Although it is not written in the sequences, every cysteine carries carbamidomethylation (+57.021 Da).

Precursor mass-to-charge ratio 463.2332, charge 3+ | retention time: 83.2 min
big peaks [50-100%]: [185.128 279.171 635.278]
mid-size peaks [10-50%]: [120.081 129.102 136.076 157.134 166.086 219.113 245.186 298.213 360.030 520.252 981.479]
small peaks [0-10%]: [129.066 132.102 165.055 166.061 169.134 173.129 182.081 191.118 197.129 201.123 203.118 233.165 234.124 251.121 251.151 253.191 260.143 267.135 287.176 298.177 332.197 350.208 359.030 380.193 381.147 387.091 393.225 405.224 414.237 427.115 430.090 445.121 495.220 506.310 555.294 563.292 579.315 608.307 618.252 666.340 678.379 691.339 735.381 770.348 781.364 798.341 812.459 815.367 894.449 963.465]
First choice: FMKSIDCIRAF 0.90
Chemical formula: C62H98N16O16S2; Precursor error: -0.8 ppm; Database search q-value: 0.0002; Protein match: X-ray repair cross-complementing protein 5 (XRCC5, P13010); Location: 632-642; Order not fixed by the main ion series: F1-M2, R9-A10
Annotation: 166.086 = y(1) | 393.225 = y(3) | 506.310 = y(4) | 666.340 = y(5) | 781.364 = y(6) | 894.449 = y(7) | 981.479 = y(8) | 555.294 = y(9)^2+ | 219.113 = y(2)-H2O | 963.465 = y(8)-H2O | 251.121 = a(2) | 120.081 = imm F

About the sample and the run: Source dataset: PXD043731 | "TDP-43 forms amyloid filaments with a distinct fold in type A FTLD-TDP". The sample was obtained from Homo sapiens. Protein digestion was performed with chymotrypsin. Run on Orbitrap Eclipse, fragmented with HCD.